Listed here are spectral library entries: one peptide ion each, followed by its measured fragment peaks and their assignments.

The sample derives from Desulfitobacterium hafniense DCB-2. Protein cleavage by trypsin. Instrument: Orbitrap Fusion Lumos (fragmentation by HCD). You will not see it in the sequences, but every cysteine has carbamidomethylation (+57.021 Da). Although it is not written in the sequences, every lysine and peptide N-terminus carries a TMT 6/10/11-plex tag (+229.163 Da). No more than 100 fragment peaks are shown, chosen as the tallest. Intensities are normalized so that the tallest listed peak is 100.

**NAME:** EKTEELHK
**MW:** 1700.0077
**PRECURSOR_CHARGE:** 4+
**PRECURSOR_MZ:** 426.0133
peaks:
    1075.613=6 [b5+]
    1047.618=2 [a5+]
    1034.578=3
    1031.570=2
    1030.573=2
    1006.585=2
    1003.575=2
    1002.577=2
    985.558=2 [y6+]
    946.571=2 [b4+]
    920.494=6
    918.486=9
    917.488=6
    892.498=4
    890.490=7
    889.493=5
    792.450=4
    791.451=3
    789.443=4
    788.443=4
    764.454=3
    763.455=2
    761.447=4
    755.469=2 [y4+]
    731.420=11
    717.405=3 [int KTEE]
    713.410=29
    703.426=2
    644.388=34
    626.425=5 [y3+]
    602.340=4
    594.853=14 [b6++]
    590.377=2
    580.856=14
    579.303=4
    571.850=3
    538.844=6
    538.311=82 [b5++]
    537.812=4
    529.360=16
    529.305=2 [b5-H2O++]
    524.313=65
    523.811=2
    515.308=3
    513.340=39 [y2+]
    511.349=2
    502.295=2
    501.365=3
    495.329=2 [y2-H2O+]
    487.313=3
    485.333=2
    475.349=4
    473.789=61 [b4++]
    473.292=2
    459.791=32
    451.777=3
    448.594=2
    430.291=20
    412.280=5
    409.267=13 [b3++]
    400.262=7 [b3-H2O++]
    395.269=8
    387.254=3
    386.264=6
    376.279=100 [y1+]
    375.277=3
    359.252=3 [y1-NH3+]
    359.217=6 [b1+]
    358.743=9 [b2++]
    358.222=2
    355.212=3
    344.745=4
    331.257=3
    331.221=3 [a1+]
    330.273=4
    329.242=7
    313.716=3 [y3++]
    313.247=3
    301.246=3
    272.174=6
    257.173=49 [y2++]
    251.152=4 [int LH]
    248.183=3
    248.168=4
    234.170=4
    234.126=3
    230.179=4
    230.172=60 [whole tag]
    229.169=2
    188.161=2
    185.057=4
    178.255=3
    176.161=2
    175.120=4
    173.130=12
    166.062=3
    157.062=3
    156.078=8
    110.072=65 [immonium H]
    102.056=10 [immonium E]
Confidence in the match: 99%

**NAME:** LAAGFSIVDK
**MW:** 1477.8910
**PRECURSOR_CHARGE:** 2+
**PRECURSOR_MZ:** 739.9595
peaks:
    1339.124=9
    1324.789=13
    1320.785=15
    1136.661=19 [y9+]
    1103.639=17 [b9+]
    1065.625=11 [y8+]
    1001.547=12
    994.585=13 [y7+]
    944.525=8
    776.458=11 [b6+]
    758.448=9 [b6-H2O+]
    728.195=11
    716.755=9
    689.425=14 [b5+]
    661.427=9 [a5+]
    590.377=11 [y3+]
    542.355=20 [b4+]
    491.307=16 [y2+]
    485.334=13 [b3+]
    430.290=10
    414.296=23 [b2+]
    376.279=46 [y1+]
    343.258=29 [b1+]
    315.262=19 [a1+]
    295.183=9
    270.273=8
    269.689=8
    243.488=7
    234.455=7
    230.179=9
    230.172=100 [whole tag]
    201.125=7
    200.136=8
    188.161=9
    187.406=7
    178.255=69
    178.249=43
    175.120=10
    168.459=6
    157.063=8
    156.674=7
    150.000=7
    120.082=12 [immonium F]
    117.665=5
    117.364=5
    116.072=15
    111.823=7
    106.288=5
    100.463=6
    100.461=4
Confidence in the match: 99%